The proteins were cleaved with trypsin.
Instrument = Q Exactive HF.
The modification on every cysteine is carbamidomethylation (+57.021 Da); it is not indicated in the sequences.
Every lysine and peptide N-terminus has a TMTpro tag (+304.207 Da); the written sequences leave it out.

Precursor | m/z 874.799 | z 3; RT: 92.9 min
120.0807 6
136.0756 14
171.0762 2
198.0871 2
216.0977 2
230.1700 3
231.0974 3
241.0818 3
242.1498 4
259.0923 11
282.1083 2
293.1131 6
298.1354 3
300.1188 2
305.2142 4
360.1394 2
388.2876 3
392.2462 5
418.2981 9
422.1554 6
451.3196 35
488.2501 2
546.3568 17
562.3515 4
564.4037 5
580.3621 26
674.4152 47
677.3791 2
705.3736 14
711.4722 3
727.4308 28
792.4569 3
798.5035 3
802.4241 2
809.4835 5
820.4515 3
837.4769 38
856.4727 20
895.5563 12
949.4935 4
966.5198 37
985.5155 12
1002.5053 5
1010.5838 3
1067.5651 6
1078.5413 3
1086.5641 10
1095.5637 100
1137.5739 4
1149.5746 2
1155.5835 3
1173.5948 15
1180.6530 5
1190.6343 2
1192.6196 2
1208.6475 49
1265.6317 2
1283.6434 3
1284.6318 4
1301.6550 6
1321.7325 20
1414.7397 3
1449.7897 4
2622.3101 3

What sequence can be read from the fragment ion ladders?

With m/z 874.799 and charge 3+, the precursor has a neutral mass of 2621.375 Da.

From the C-terminus, the y series, with water plus one proton (19.018) as its origin:
y1 451.3196: +432.3018 = K(+304.21)
y2 580.3621: +129.0425 = E
y3 727.4308: +147.0687 = F
y4 856.4727: +129.0419 = E
y5 985.5155: +129.0428 = E
y6 1086.5641: +101.0486 = T
y7 1173.5948: +87.0307 = S
y8 1301.6550: +128.0602 = Q
y9 1414.7397: +113.0847 = L/I
Between the last y ion and the whole peptide (MH+): 1207.64 = unidentified residues

The b series is read from the N-terminus and starts from a proton (1.007):
b1 418.2981: +417.2908 = L/I with the terminal +304.21
b2 546.3568: +128.0587 = Q
b3 674.4152: +128.0584 = Q
b4 837.4769: +163.0617 = Y
b5 966.5198: +129.0429 = E
b6 1095.5637: +129.0439 = E
b7 1208.6475: +113.0838 = L/I
b8 1321.7325: +113.0850 = L/I
b9 1449.7897: +128.0572 = Q

Answer: the peptide is LQQYEEIIQSTEEFEK, with calculated mass 2621.372 Da. These steps cannot tell L from I.

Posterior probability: 99%
Identified fragments:
m/z 451.3196: y1 +K
m/z 580.3621: y2 +E
m/z 727.4308: y3 +F
m/z 856.4727: y4 +E
m/z 985.5155: y5 +E
m/z 1086.5641: y6 +T
m/z 1173.5948: y7 +S
m/z 1301.6550: y8 +Q
m/z 1414.7397: y9 +I
m/z 418.2981: b1 +L
m/z 546.3568: b2 +Q
m/z 674.4152: b3 +Q
m/z 837.4769: b4 +Y
m/z 966.5198: b5 +E
m/z 1095.5637: b6 +E
m/z 1208.6475: b7 +I
m/z 1321.7325: b8 +I
m/z 1449.7897: b9 +Q
m/z 562.3515: y2-18
m/z 1155.5835: y7-18
m/z 1283.6434: y8-18
m/z 1284.6318: y8-17
m/z 820.4515: b4-17
m/z 949.4935: b5-17
m/z 1078.5413: b6-17
m/z 1190.6343: b7-18
m/z 809.4835: a4
m/z 1067.5651: a6
m/z 1180.6530: a7
m/z 198.0871: int(QS-18)
m/z 216.0977: int(QS)
m/z 231.0974: int(TE)
m/z 241.0818: int(EE-18)
m/z 242.1498: int(IQ)
m/z 259.0923: int(EE)
m/z 293.1131: int(YE)
m/z 360.1394: int(TEE)
m/z 422.1554: int(YEE)
m/z 120.0807: immonium F
m/z 136.0756: immonium Y
m/z 305.2142: whole tag